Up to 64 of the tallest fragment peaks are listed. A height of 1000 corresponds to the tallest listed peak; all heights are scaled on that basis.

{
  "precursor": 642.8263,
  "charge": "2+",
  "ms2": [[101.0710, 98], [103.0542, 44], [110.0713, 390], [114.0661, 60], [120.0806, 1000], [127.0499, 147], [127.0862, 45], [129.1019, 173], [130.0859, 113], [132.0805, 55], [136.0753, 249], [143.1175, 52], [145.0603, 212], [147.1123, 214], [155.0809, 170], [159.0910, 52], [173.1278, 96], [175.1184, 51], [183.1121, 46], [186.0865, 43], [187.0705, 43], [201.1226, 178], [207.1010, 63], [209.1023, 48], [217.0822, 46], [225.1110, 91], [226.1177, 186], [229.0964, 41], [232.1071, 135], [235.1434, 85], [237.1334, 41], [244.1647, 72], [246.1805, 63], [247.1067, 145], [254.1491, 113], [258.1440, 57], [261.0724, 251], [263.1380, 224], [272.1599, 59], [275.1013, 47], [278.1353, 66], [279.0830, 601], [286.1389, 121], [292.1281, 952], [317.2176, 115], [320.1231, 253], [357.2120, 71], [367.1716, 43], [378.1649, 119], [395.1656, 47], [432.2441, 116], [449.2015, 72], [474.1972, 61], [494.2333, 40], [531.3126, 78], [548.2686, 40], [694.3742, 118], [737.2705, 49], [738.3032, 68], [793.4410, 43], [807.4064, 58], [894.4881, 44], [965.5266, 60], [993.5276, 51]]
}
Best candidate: [+57.0215]-DFATVYVDAVK
Confidence: possible
Also possible: D[+57.0215]FATVYVDAVK, unlikely
Observed mass: 1283.638 Da
Peak labels for the leading candidate:
  120.0806 immonium F
  129.1019 y1-H2O
  130.0859 y1-NH3
  136.0753 immonium Y
  145.0603 a1
  147.1123 y1
  173.1278 internal TV-CO
  183.1121 internal TV-H2O
  187.0705 internal DA
  201.1226 internal TV
  235.1434 internal VY-CO
  246.1805 y2
  254.1491 internal ATV-H2O
  263.1380 internal VY
  272.1599 internal ATV
  286.1389 internal VDA
  292.1281 a2
  317.2176 y3
  320.1231 b2
  378.1649 internal YVD
  432.2441 y4
  449.2015 internal YVDA
  474.1972 b4-H2O
  531.3126 y5
  694.3742 y6
  793.4410 y7
  894.4881 y8
  965.5266 y9

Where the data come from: Sample source (organism): Rattus norvegicus. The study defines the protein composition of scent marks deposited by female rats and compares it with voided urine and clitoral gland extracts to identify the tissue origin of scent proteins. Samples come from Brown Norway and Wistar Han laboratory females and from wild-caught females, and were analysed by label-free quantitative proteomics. Sample conditions: method: nanoLC-MS/MS, data-dependent acquisition, label-free. Enzyme: trypsin.